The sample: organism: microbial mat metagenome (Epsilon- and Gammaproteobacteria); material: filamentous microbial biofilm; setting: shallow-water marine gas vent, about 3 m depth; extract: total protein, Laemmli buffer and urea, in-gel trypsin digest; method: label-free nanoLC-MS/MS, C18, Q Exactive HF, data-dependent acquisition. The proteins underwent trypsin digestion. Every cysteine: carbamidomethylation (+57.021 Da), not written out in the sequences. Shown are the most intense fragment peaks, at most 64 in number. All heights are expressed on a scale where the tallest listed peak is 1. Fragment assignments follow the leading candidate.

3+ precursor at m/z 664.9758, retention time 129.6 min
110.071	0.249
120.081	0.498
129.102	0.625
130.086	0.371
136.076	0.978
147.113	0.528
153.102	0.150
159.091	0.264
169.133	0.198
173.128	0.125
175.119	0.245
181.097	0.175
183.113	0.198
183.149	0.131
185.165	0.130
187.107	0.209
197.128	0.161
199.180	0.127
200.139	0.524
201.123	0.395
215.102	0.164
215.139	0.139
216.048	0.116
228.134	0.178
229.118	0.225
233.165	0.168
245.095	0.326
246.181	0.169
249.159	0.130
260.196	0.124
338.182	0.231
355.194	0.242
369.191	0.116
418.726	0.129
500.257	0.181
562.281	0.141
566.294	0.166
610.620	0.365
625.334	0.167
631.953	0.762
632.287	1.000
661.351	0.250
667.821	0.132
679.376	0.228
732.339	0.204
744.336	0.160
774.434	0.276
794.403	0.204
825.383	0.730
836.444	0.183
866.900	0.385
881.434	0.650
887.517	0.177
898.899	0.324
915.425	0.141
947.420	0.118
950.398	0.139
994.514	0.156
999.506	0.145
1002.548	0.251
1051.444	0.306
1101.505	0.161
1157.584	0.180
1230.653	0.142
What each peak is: -
Proposed peptide: no reliable match